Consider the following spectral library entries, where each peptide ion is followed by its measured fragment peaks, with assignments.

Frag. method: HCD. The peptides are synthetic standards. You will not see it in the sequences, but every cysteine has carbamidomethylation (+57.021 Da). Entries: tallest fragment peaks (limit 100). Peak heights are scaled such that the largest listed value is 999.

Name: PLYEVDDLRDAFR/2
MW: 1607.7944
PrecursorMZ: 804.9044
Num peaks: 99
112.087 27 Imm-R-17
126.193 10
136.076 20 Imm-Y
139.735 11
157.109 16 y(1)-18
175.119 286 y(1)
183.149 168 a(2)
211.144 188 b(2)
213.159 55
255.145 28
293.113 51 int(YE)
322.189 33 y(2)
326.245 22
364.787 34
374.207 72 b(3)
389.224 129 y(6)^2
393.224 739 y(3)
446.736 258 y(7)^2
475.251 33
490.240 23 y(4)-18
500.235 17
503.250 209 b(4)
507.214 25
508.253 94 y(4)
537.033 20
553.782 229 y(9)^2
568.288 22
568.796 41
574.317 22
576.812 53
577.307 153
602.318 76 b(5)
603.330 30
608.791 22 b(10)^2
618.309 55 y(10)^2
621.336 19
622.234 32
647.327 19 y(5)-17
664.335 20
676.333 20
699.836 210 y(11)^2
717.342 285 b(6)
719.339 26
727.343 22
742.376 20
748.875 23
756.382 75 y(12)^2
759.424 46 y(6)-18
760.407 76 y(6)-17
761.389 42
761.871 25
772.393 42
774.891 60
775.396 65
776.375 55
777.438 560 y(6)
782.423 40
782.907 54
783.422 57
783.891 109
786.375 65
787.391 89
795.445 77
795.900 593 p-18^2
796.396 999 p-17^2
798.410 21
798.578 23
802.850 21
822.531 24
832.374 423 b(7)
874.456 31 y(7)-18
875.439 57 y(7)-17
892.466 351 y(7)
948.468 20
973.985 19
978.963 21
985.571 19
990.476 78 y(8)-17
1007.481 52 y(8)
1089.520 81 y(9)-17
1090.544 29
1096.481 47
1101.563 69 b(9)
1106.553 50 y(9)
1119.566 73
1135.568 37
1136.583 52
1156.533 21
1216.584 535 b(10)
1287.610 32 b(11)
1378.702 21
1381.657 110 y(11)-17
1382.642 39
1406.699 48 a(12)
1434.694 178 b(12)
1451.742 28
1452.716 56
1453.691 28
1582.890 21
Estimated probability: 99%

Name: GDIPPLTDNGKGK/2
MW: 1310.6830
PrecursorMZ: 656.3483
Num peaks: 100
110.071 58
120.080 42
126.054 71
129.102 347 y(1)-18
130.086 59 y(1)-17
133.042 23
136.075 37
140.070 30
147.113 104 y(1)
155.081 43
167.081 24
173.054 52 b(2)
175.119 103
183.150 196 int(IP-28)
186.124 121 y(2)-18
187.107 35 y(2)-17
195.112 72 int(PP)
204.134 255 y(2)
211.144 133 int(IP)
223.110 24
226.154 39
227.102 26
236.069 34
240.134 65
244.166 27
255.145 38
258.143 48 a(3)
265.127 23
268.128 41 b(3)-18
270.110 90
272.172 29
282.155 24
283.139 34
286.140 105 b(3)
308.196 59 int(IPP)
309.144 27
312.193 24 int(PLT)
323.209 33
332.230 48 y(3)
338.185 30
355.197 33 a(4)
360.189 33 y(7)^2
383.194 35 b(4)
389.249 69 y(4)
396.231 25
409.248 30 int(PPLT)
427.216 54 int(PLTD)
440.732 28
449.733 39
456.252 117 y(9)-18^2
460.230 34
461.239 25
465.256 419 y(9)^2
480.241 29 b(5)
486.267 42 y(5)-17
499.216 38
501.237 33
503.292 206 y(5)
504.778 188 y(10)-18^2
513.783 999 y(10)^2
516.243 28
524.272 160 int(PPLTD)
525.269 43
526.336 42
541.267 28
581.269 25
598.215 31
600.306 28 y(6)-18
618.319 98 y(6)
621.293 31
624.303 27
626.102 24
638.326 30
695.334 41
701.356 40 y(7)-18
702.347 43 y(7)-17
703.371 24
708.369 35
709.352 41
712.362 28
714.417 37
719.369 379 y(7)
726.373 112
783.400 39
801.407 51
814.440 27 y(8)-18
815.435 29 y(8)-17
823.433 200
832.449 217 y(8)
845.415 24
854.451 23
880.446 57
894.469 28
898.459 117
911.495 89 y(9)-18
912.490 117 y(9)-17
929.504 724 y(9)
1008.547 47 y(10)-18
1009.536 67 y(10)-17
1026.559 402 y(10)
Estimated probability: 99%

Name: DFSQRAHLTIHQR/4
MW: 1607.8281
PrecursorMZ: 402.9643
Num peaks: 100
110.071 322 Imm-H
112.087 26 Imm-R-17
120.081 690 Imm-F
129.102 107
130.065 65
136.076 35
147.113 30
156.077 52
172.076 46
175.087 220
175.119 233 y(1)
187.144 71 int(LT-28)
190.086 76
191.118 44
207.112 43
215.139 34 int(LT)
217.097 109
218.081 36
220.622 205 y(3)^2
223.155 30 int(HL-28)
235.108 999 a(2)
245.092 29 b(2)-18
251.150 49 int(HL)
261.651 30
263.104 42 b(2)
266.125 38 int(HQ)
267.648 31
268.140 45
270.148 31
276.654 428
277.663 26
285.166 26 y(2)-18
286.151 67 y(2)-17
290.651 262
303.177 277 y(2)
324.909 29
327.688 64 y(5)^2
333.196 120
347.193 129
350.187 55
352.197 36 int(HLT)
364.184 27
372.199 59 int(SQR)
374.712 30
375.226 32 y(6)-18^2
375.718 45 y(6)-17^2
379.204 32
383.701 60
383.952 48
384.232 100 y(6)^2
388.712 141
394.204 26
396.734 33
397.718 101
405.250 52
407.701 31
409.230 30
414.572 30
414.903 36
415.242 43
420.574 60 y(10)^3
421.696 26 b(7)^2
423.208 64 y(3)-17
431.260 40
437.906 28
440.236 562 y(3)
443.237 67 int(SQRA)
443.581 167
449.585 397 y(11)^3
452.760 33 y(7)^2
453.265 44
461.788 60
465.273 29
476.238 25
480.256 27 int(TIHQ)
493.263 61 int(QRAH)
498.611 29 y(12)^3
519.760 26 b(9)-18^2
531.326 25
536.296 34 y(4)-17
539.837 52
552.301 109
553.320 387 y(4)
557.812 39 y(9)-17^2
563.275 25
580.295 452
610.344 34
630.358 29 y(10)^2
636.356 26 y(5)-18
637.341 51 y(5)-17
654.369 567 y(5)
665.374 48
673.873 51 y(11)^2
693.379 32
727.364 27
750.419 29 y(6)-17
767.452 129 y(6)
776.420 27
879.523 25
907.513 25
Estimated probability: 99%

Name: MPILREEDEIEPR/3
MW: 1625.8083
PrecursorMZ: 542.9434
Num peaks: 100
110.071 47
112.087 27 Imm-R-17
115.087 21
120.081 53
129.103 82
130.087 21
136.076 33
140.070 11
140.082 20
147.113 42
157.108 15 y(1)-18
158.092 32 y(1)-17
175.119 166 y(1)
181.097 32
183.149 233 int(PI-28)
197.129 12
199.108 19
199.180 21
201.106 45 a(2)
211.144 82 int(PI)
212.142 17
213.122 12
217.082 11
229.100 24 b(2)
230.151 12
253.165 24
254.162 20 y(2)-18
255.145 149 y(2)-17
272.172 999 y(2)
324.229 15 int(PIL)
342.185 29 b(3)
366.179 24
369.710 14
383.207 19 y(3)-18
383.275 11 int(ILR)
401.214 66 y(3)
409.207 12
427.225 41
463.302 14
468.741 13
477.748 16
480.329 16 int(PILR)
491.747 40
493.595 16
499.263 43 y(12)^3
514.299 135 y(4)
526.941 29
534.292 17
578.267 15 y(9)-17^2
586.781 59 y(9)^2
609.365 13
625.333 34 y(5)-18
626.311 17 y(5)-17
629.412 15
634.319 33 y(10)-18^2
641.356 10
643.326 629 y(10)^2
654.328 17
688.382 11
690.863 26 y(11)-18^2
691.363 29 y(11)-18^2 iso1
699.865 537 y(11)^2
704.854 16
710.417 12
738.413 31 int(PILREE)
739.394 32
739.884 52 y(12)-17^2
744.401 12
744.919 15
748.392 834 y(12)^2
756.390 81
758.368 54 y(6)
772.349 32
775.402 12
775.897 15
781.461 13
836.413 17
853.441 165
857.426 14
885.431 50
887.413 34 y(7)
901.389 11
954.489 22
982.487 118
986.468 21
998.488 14
1014.472 63
1016.456 53 y(8)
1067.570 12
1095.567 33
1096.552 13
1099.570 23
1113.515 25
1127.560 73
1155.517 19
1196.616 64
1197.604 32
1224.613 151
1268.615 29 y(10)-17
1339.686 13
Estimated probability: 99%